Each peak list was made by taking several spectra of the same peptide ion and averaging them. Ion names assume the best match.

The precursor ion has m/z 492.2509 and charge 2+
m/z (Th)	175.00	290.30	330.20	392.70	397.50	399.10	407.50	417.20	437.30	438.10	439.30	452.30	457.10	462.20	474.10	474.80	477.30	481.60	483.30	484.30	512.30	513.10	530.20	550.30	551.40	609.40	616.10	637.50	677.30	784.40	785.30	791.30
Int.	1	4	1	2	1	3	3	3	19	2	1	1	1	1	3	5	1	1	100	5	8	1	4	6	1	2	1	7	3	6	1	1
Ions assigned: {"y2": 290.30, "y6²⁺": 392.70, "b4-NH3": 417.20, "y3": 437.30, "y3 isotope": 438.10, "parent-H2O²⁺": 483.30, "b5-NH3": 530.20, "y4": 550.30, "y4 isotope": 551.40, "y5": 637.50, "b6-NH3": 677.30, "y6": 784.40, "y6 isotope": 785.30}
Possible identities:
1. QAFSLFDR: very high, 99%
Mods: none
Explained intensity: 79%
Backbone bonds with an ion: 5 of 7
Protein's organism: Schizosaccharomyces pombe
Order not fixed by the main ion series: Q1-A2, D7-R8

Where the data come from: Species: Schizosaccharomyces pombe. Fragmentation technique: CID. The fragment scans are low resolution (about ±0.5 m/z).